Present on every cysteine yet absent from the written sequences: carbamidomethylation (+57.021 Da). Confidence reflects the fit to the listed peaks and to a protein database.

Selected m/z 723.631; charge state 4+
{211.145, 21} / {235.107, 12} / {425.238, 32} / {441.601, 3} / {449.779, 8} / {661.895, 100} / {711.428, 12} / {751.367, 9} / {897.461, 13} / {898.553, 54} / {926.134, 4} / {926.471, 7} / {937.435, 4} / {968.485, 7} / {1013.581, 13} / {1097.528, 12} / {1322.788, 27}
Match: SKDGSLYWVDSTMVPLVDPLTGQVRK
Assignment confidence: tentative, 60%
Runners-up: anything else (tentative, 40%)
Marked peaks: 211.145 (int. PL); 441.601 (y12+++); 449.779 (y8++); 661.895 (y12++); 711.428 (y13++); 751.367 (b7); 898.553 (y8); 1013.581 (y9); 1322.788 (y12)

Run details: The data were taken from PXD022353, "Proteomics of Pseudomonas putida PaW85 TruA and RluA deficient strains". Source species: Pseudomonas putida KT2440. Sample details: strain: PaW85 (KT2440 isogenic); material: whole cells; genotype: wild type; medium: M9 glucose + casamino acids; time: mid-log phase. The proteins had been digested by trypsin. Measured on LTQ Orbitrap XL.